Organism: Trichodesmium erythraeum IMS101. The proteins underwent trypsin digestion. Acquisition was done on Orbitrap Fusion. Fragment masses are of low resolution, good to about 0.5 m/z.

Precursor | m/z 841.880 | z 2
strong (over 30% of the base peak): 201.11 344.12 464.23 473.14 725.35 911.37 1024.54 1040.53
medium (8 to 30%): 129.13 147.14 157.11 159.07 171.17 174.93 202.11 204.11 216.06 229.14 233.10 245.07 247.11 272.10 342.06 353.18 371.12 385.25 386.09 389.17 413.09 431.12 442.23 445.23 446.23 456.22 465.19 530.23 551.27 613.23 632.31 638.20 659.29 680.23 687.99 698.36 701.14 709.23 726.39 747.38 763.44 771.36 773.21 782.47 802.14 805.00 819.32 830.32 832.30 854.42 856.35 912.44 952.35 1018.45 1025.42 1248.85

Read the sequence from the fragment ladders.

From precursor m/z 841.880 and charge 2+, the neutral mass comes to 1681.745 Da.

y series, reading in from the C-terminus, initial value water plus a proton (19.018):
y1 147.14: +128.12 = K/Q
y2 204.11: +56.97 = G
y4 464.23: +260.12 = a gap that could be E + M, or F + L/I, or L/I + M(+15.99), or P + Y
y5 551.27: +87.04 = S
y6 638.20: +86.93 = S
y7 725.35: +87.15 = S
y8 854.42: +129.07 = E
y9 911.37: +56.95 = G
y10 1024.54: +113.17 = L/I
From the last y ion to the whole peptide (MH+): 658.21 = a gap that this step does not resolve

b series, N-terminal residue first, counted from a proton (1.007):
b2 229.14: +228.13 = a gap that could be D + L/I, or E + V, or M + P, or N + N
b3 344.12: +114.98 = D
b4 473.14: +129.02 = E
b5 659.29: +186.15 = W

Result: (228.13 Da)DEWLGESSS(260.12 Da)G(K/Q), incomplete where a mass is shown. L stands for leucine or isoleucine, which have the same mass.

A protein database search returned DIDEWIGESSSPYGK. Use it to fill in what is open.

- DI: calculated 228.111, observed 228.13
- PY: calculated 260.116, observed 260.12
The whole peptide comes to 1681.747 Da, against 1681.745 measured.

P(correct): 99%
Matched peaks: 147.14 y1 | 204.11 y2 | 464.23 y4 | 551.27 y5 | 638.20 y6 | 725.35 y7 | 854.42 y8 | 911.37 y9 | 456.22 y9 2+ | 1024.54 y10 | 229.14 b2 | 344.12 b3 | 473.14 b4 | 659.29 b5 | 129.13 y1-H2O | 201.11 a2 | 445.23 a4 | 159.07 imm W | 465.19 y4 isotope | 726.39 y7 isotope | 912.44 y9 isotope | 1025.42 y10 isotope